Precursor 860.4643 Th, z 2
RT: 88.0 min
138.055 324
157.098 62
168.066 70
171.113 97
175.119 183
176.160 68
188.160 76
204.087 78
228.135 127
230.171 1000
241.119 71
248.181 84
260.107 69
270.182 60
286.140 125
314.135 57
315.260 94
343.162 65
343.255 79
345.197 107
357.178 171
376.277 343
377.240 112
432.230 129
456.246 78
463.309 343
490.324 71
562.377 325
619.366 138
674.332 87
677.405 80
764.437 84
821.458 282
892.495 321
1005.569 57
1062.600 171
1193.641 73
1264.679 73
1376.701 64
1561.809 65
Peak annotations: GV internal (157.098) | IG internal (171.113) | GVA internal (228.135) | intact tag (230.171) | AMG internal (260.107) | IGV internal (270.182) | DIG internal (286.140) | b(4) (357.178) | y(1) (376.277) | b(5) (456.246) | y(2) (463.309) | y(3) (562.377) | y(4) (677.405) | y(5) (764.437) | y(6) (821.458) | y(7) (892.495) | y(9) (1062.600) | y(10) (1193.641) | y(11) (1264.679)
Interpretation: ADIGVAMGIAGSDVSK(tmt), 99%
Modified residues: a TMT 6/10/11-plex tag on K16; Observed mass: 1718.914 Da

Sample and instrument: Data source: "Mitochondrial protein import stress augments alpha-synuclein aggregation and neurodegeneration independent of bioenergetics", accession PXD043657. Sample organism: Mus musculus. Mouse model of Parkinson disease expressing A53T alpha-synuclein was compared with the same model carrying a mild mitochondrial protein import clogger (Ant1 mutant). Detergent-insoluble fractions of spinal cord were analysed by TMT proteomics to find co-aggregating mitochondrial proteins. Digestion: trypsin. Spectrometer: Orbitrap Fusion Lumos.